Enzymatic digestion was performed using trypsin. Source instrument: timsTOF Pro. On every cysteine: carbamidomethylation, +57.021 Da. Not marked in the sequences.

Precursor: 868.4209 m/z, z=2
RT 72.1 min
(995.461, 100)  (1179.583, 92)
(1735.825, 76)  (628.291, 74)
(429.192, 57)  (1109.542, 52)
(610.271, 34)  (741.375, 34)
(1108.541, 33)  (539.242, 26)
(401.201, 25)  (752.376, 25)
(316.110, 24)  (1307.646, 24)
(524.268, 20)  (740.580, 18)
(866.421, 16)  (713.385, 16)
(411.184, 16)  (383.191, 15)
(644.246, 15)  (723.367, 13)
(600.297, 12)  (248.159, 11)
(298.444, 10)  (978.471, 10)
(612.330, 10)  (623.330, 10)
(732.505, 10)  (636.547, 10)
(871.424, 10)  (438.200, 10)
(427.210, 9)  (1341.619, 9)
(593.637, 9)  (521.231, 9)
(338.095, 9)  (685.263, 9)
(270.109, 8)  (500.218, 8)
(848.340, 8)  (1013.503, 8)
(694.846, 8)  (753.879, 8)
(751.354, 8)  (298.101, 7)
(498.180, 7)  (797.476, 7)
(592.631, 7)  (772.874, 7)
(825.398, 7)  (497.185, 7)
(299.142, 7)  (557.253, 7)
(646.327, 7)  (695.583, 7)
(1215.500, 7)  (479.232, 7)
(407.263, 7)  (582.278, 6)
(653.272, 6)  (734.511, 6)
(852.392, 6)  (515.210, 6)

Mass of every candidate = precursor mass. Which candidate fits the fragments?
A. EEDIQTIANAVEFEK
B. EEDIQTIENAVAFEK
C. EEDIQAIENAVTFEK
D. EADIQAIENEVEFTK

Candidate D: EADIQAIENEVEFTK. How many b and y ions match? 0 for A, 0 for B, 2 for C and 15 for D.

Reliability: firm
Assigned peaks:
248.159  y(2)
298.101  b(3)-H2O
316.110  b(3)
401.201  a(4)
411.184  b(4)-H2O
429.192  b(4)
524.268  y(4)
539.242  b(5)-H2O
557.253  b(5)
600.297  a(6)
610.271  b(6)-H2O
623.330  y(5)
628.291  b(6)
723.367  b(7)-H2O
741.375  b(7)
752.376  y(6)
852.392  b(8)-H2O
866.421  y(7)
995.461  y(8)
1108.541  y(9)
1179.583  y(10)
1307.646  y(11)
1341.619  b(12)
1735.825  prec